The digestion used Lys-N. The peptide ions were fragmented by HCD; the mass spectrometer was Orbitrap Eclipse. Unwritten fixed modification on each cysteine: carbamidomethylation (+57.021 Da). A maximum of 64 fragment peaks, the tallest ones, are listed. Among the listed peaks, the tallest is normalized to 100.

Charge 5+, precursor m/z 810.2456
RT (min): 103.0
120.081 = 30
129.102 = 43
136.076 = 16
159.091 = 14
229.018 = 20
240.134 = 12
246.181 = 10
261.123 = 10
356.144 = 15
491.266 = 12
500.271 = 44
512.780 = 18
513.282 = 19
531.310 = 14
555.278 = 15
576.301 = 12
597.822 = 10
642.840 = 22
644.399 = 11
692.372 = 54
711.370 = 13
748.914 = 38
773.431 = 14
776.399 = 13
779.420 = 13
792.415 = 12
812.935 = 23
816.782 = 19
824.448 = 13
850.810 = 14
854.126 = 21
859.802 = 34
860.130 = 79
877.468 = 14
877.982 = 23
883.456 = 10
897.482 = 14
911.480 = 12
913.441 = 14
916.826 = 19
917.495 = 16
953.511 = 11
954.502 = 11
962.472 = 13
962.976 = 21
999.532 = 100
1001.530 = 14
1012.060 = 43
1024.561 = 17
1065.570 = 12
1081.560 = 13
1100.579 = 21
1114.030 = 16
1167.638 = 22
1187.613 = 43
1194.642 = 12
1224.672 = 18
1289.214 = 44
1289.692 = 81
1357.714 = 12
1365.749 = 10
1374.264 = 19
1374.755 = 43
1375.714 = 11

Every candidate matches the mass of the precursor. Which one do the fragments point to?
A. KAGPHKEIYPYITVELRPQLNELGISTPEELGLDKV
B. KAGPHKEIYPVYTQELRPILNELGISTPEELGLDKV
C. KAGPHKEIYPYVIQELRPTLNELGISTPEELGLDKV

Selected: C, KAGPHKEIYPYVIQELRPTLNELGISTPEELGLDKV. Count the b and y ions that match: 21 for A, 20 for B and 25 for C.

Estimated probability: 90%
Peak annotations:
m/z 120.081: b3-H2O^2
m/z 136.076: imm(Y)
m/z 240.134: b3-NH3
m/z 246.181: y2
m/z 261.123: internal-YP
m/z 356.144: internal-PEE
m/z 491.266: b5
m/z 500.271: y9^2
m/z 512.780: b9^2
m/z 513.282: b9^2 M+1
m/z 531.310: y5
m/z 555.278: internal-PTLNE
m/z 642.840: b11^2
m/z 644.399: y6
m/z 692.372: b12^2
m/z 748.914: b13^2
m/z 773.431: y7
m/z 812.935: b14^2
m/z 816.782: b21^3
m/z 859.802: b22^3
m/z 860.130: b22^3 M+1
m/z 877.468: b15^2
m/z 897.482: b23^3
m/z 999.532: y9
m/z 1012.060: b17^2
m/z 1024.561: b9
m/z 1100.579: y10
m/z 1167.638: b20^2
m/z 1187.613: y11
m/z 1224.672: b21^2
m/z 1289.214: b22^2
m/z 1357.714: y13
m/z 1365.749: b12-H2O
m/z 1374.264: b24^2
m/z 1374.755: b24^2 M+1